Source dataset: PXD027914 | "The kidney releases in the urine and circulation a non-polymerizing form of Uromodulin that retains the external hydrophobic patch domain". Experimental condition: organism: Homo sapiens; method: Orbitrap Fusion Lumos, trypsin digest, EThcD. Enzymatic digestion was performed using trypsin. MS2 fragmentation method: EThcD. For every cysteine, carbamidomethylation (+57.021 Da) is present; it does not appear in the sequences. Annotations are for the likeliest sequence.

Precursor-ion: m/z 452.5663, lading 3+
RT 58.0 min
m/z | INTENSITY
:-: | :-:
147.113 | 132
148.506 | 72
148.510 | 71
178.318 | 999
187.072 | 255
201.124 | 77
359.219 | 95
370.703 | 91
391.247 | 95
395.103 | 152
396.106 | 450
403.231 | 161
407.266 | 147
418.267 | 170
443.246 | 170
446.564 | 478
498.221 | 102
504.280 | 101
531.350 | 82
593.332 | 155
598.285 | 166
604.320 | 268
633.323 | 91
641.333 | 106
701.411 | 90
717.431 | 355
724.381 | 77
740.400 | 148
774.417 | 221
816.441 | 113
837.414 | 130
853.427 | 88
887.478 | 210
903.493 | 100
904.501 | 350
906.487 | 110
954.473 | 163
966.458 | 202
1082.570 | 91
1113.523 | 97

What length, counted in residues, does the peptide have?
The peptide is 12 residues long.

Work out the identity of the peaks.
147.113 = y1+, 407.266 = y3+, 593.332 = y5+, 740.400 = y6+, 370.703 = y6++, 391.247 = z3+, 724.381 = z6+, 853.427 = z7+, 954.473 = z8+, 1082.570 = z9+, 403.231 = c4+, 504.280 = c5+, 633.323 = c6+, 837.414 = c8+, 966.458 = c9+, 1113.523 = c10+, 598.285 = b6-H2O+, 446.564 = p-H2O+++

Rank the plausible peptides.
EAGKTEFGEFLK
Confidence: very high, 99%
Not ruled out: none

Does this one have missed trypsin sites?
It contains 1, located after K4.

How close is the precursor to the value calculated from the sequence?
The error is +0.1 ppm, given a calculated m/z of 452.5662.

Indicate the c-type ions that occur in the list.
c4, c5, c6, c8, c9 and c10.

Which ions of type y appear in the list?
y1, y3, y5 and y6.